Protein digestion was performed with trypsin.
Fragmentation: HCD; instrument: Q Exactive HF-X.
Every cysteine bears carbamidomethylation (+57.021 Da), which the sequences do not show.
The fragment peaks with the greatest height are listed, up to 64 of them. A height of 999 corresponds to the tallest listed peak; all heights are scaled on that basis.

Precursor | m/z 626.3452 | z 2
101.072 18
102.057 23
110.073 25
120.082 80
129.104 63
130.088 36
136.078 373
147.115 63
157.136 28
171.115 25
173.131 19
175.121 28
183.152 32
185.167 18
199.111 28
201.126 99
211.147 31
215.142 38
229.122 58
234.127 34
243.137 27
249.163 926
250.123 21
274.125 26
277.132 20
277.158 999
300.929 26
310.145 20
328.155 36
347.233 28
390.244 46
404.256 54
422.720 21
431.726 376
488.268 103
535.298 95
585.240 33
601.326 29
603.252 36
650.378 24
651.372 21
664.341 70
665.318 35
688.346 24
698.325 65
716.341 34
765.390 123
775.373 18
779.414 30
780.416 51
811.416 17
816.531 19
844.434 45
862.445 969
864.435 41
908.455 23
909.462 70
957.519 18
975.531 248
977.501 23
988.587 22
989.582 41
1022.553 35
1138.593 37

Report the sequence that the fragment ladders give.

Precursor record: m/z 626.3452 | charge 2+ | neutral mass 1250.676 Da.

y fragments, read from the C-terminus, starting with one water and one proton (19.018):
y1 147.115: +128.097 = K
y3 347.233: +200.118 = perhaps L/I + S, or T + V (order unknown)
y4 404.256: +57.023 = G
y5 535.298: +131.042 = M
y6 664.341: +129.043 = E
y7 765.390: +101.049 = T
y8 862.445: +97.055 = P
y9 975.531: +113.086 = L/I
y10 1138.593: +163.062 = Y
The whole peptide (MH+) lies 113.09 above the last y ion, matching L/I

b-ion ladder, read starting at the N-terminus, from a single proton (1.007):
b2 277.158: +276.151 = perhaps L/I + Y (order unknown)
b3 390.244: +113.086 = L/I

From these steps alone: LYLPTEMG<gap 200.118>K. L is written for L/I.

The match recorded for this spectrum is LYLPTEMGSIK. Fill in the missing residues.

Gap 200.118 -> SI (200.116)
Calculated mass 1250.658 Da; observed 1250.676 Da.

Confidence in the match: secure, 99%
Explained peaks: 147.115 (y1) | 347.233 (y3) | 404.256 (y4) | 535.298 (y5) | 664.341 (y6) | 765.390 (y7) | 862.445 (y8) | 431.726 (y8++) | 975.531 (y9) | 488.268 (y9++) | 1138.593 (y10) | 277.158 (b2) | 390.244 (b3) | 129.104 (y1-H2O) | 130.088 (y1-NH3) | 844.434 (y8-H2O) | 422.720 (y8-H2O++) | 957.519 (y9-H2O) | 249.163 (a2) | 171.115 (int. PT-CO) | 173.131 (int. SI-CO) | 183.152 (int. LP-CO) | 199.111 (int. PT) | 201.126 (int. SI) | 211.147 (int. LP) | 310.145 (int. PTE-H2O) | 328.155 (int. PTE) | 603.252 (int. PTEMGS) | 102.057 (Imm-E) | 136.078 (Imm-Y)